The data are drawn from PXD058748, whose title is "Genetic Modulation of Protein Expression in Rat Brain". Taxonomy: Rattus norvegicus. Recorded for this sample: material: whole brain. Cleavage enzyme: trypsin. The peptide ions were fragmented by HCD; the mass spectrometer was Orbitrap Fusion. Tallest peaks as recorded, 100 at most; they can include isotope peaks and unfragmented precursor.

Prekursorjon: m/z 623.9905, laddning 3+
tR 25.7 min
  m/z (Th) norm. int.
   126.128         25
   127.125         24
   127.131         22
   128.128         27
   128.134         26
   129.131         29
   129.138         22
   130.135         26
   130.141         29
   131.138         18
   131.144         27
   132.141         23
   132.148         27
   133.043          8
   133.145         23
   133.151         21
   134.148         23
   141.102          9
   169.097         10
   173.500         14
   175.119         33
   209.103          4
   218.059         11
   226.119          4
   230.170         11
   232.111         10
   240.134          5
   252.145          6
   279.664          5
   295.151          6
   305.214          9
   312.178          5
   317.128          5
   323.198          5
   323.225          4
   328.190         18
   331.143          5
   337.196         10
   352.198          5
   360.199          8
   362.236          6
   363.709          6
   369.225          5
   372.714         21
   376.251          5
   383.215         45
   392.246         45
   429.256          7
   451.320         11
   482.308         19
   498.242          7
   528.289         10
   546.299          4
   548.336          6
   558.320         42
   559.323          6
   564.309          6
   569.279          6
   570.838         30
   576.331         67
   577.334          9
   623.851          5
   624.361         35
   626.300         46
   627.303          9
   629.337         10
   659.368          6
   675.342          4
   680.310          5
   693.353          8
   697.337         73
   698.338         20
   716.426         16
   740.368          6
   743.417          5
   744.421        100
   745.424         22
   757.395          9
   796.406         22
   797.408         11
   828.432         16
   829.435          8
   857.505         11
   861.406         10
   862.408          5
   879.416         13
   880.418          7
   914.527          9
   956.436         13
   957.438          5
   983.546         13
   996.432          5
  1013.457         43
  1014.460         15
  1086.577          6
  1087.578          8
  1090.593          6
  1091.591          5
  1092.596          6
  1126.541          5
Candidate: (tmtpro)-SPSPAIGC(cam)VAGADAHR
Certainty: 0.99
Other possibilities: none found
Mods: a TMTpro tag on the N-terminus and carbamidomethylation on C8; Chemical formula: C72[13C]7H129N23[15N]2O25S; Calculated monoisotopic mass: 1868.9488 Da; Precursor mass error: +0.5 ppm; Share of listed intensity explained: 73%; Bond coverage: 13 of 15; Measured neutral mass: 1868.950 Da
Ions assigned: 175.119 = y1, 312.178 = y2, 383.215 = y3, 498.242 = y4, 569.279 = y5, 626.300 = y6, 697.337 = y7, 796.406 = y8, 956.436 = y9, 1013.457 = y10, 1126.541 = y11, 392.246 = b1, 576.331 = b3, 744.421 = b5, 857.505 = b6, 914.527 = b7, 295.151 = y2-NH3, 680.310 = y7-NH3, 996.432 = y10-NH3, 558.320 = b3-H2O, 548.336 = a3, 716.426 = a5, 141.102 = int(PA-CO), 169.097 = int(PA), 209.103 = int(AH), 218.059 = int(GC(cam)), 317.128 = int(GC(cam)V), 331.143 = int(IGC(cam)), 133.043 = imm C(cam), 305.214 = whole tag, 126.128 = tag reporter, 127.125 = tag reporter, 127.131 = tag reporter, 128.128 = tag reporter, 128.134 = tag reporter, 129.131 = tag reporter, 129.138 = tag reporter, 130.135 = tag reporter, 130.141 = tag reporter, 131.138 = tag reporter, 131.144 = tag reporter, 132.141 = tag reporter, 132.148 = tag reporter, 133.145 = tag reporter, 133.151 = tag reporter, 134.148 = tag reporter, 559.323 = b3-H2O 13C, 577.334 = b3 13C, 627.303 = y6 13C, 698.338 = y7 13C, 745.424 = b5 13C, 797.408 = y8 13C, 957.438 = y9 13C, 1014.460 = y10 13C